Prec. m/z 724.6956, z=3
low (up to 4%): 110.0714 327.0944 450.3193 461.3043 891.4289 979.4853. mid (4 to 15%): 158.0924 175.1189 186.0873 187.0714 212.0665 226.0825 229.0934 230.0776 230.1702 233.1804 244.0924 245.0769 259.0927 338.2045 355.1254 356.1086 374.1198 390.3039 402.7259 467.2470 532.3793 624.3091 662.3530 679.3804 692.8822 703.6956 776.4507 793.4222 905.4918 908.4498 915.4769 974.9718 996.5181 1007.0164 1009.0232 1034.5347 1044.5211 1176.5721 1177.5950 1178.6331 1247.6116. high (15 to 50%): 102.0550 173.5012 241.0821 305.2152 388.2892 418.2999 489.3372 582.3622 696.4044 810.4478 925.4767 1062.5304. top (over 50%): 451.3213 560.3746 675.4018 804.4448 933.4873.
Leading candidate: [+304.2071]-LAADEEENADNNMK[+304.2071]
How sure: 0.99
Other contenders: -
Formula: C77[13C]14H148N20[15N]4O34S
Calculated monoisotopic mass: 2171.0662 Da
Precursor error: -0.5 ppm
Intensity explained: 84%
Backbone bonds with an ion: 13 of 13
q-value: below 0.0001
Protein match: Transferrin receptor protein 1 (Tfrc, Q62351)
Protein positions: 40-53
Measured neutral mass: 2171.065 Da
Order taken from the database: none
Fragment assignments: y1 = 451.3213; b4 = 675.4018; b5 = 804.4448; b6 = 933.4873; b3 = 560.3746; y2 = 582.3622; b2 = 489.3372; b1 = 418.2999; imm(E) = 102.0550; b7 = 1062.5304; y3 = 696.4044; y5 = 925.4767; tag ion = 305.2152; int. EE-18 = 241.0821; y4 = 810.4478; int. EE = 259.0927; b8 = 1176.5721; int. DE = 245.0769; y5-17 = 908.4498; y4-17 = 793.4222; a6 = 905.4918; int. EN-18 = 226.0825; y3-17 = 679.3804; a1 = 390.3039; a5 = 776.4507; y6 = 996.5181; int. NA = 186.0873; int. NA-28 = 158.0924; b7-18 = 1044.5211; a7 = 1034.5347; b6-18 = 915.4769; int. EN = 244.0924; int. NN = 229.0934; int. AD = 187.0714; a3 = 532.3793; b9 = 1247.6116; int. DEE = 374.1198; int. DN = 230.0776; int. DEE-18 = 356.1086; y6-17 = 979.4853

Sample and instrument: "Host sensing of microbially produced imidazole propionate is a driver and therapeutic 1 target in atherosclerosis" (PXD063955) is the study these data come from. The sample was prepared from Mus musculus. The proteins had been digested by trypsin. Instrument: Orbitrap Fusion (fragmentation by HCD).